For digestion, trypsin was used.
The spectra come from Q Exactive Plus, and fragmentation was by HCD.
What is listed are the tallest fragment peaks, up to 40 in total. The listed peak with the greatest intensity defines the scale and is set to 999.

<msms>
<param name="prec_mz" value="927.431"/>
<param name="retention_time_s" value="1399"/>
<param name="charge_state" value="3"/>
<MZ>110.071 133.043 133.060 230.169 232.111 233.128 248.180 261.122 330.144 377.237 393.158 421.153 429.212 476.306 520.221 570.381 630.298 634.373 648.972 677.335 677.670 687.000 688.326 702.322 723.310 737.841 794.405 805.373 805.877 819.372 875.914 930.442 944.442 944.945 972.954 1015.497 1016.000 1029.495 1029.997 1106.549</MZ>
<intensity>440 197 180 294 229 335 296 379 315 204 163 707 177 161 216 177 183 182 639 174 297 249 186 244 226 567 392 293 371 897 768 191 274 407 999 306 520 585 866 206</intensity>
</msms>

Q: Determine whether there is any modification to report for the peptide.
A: Yes, namely a TMT 6/10/11-plex tag on the N-terminus, carbamidomethylation on C5, carbamidomethylation on C11 and carbamidomethylation on C20.

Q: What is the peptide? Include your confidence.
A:
* (+229.16)-FVGTC(+57.02)PAGSHC(+57.02)AYLHGIPYC(+57.02)VAN (prob. 99%)

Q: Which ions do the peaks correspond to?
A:
* 110.071 = imm. H
* 133.043 = imm. C(cam)
* 133.060 = y1
* 230.169 = whole tag
* 233.128 = internal-PY-CO
* 261.122 = internal-PY
* 377.237 = b1
* 421.153 = internal-PYC(+57.02)
* 476.306 = b2
* 520.221 = internal-PYC(+57.02)V
* 634.373 = b4
* 702.322 = b11(2+)
* 723.310 = y6
* 737.841 = b12(2+)
* 794.405 = b5
* 819.372 = b13(2+)
* 875.914 = b14(2+)
* 944.442 = b15(2+)
* 944.945 = b15(2+) M+1
* 972.954 = b16(2+)
* 1029.495 = b17(2+)
* 1029.997 = b17(2+) M+1
* 1106.549 = b9

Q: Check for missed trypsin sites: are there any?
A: No missed sites.

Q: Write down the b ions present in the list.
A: b1, b2, b4, b5, b9, b11, b12, b13, b14, b15, b16 and b17.

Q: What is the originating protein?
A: C3H1-type domain-containing protein (CTHT_0018490, G0S2U2, Chaetomium thermophilum), residues 140 to 162.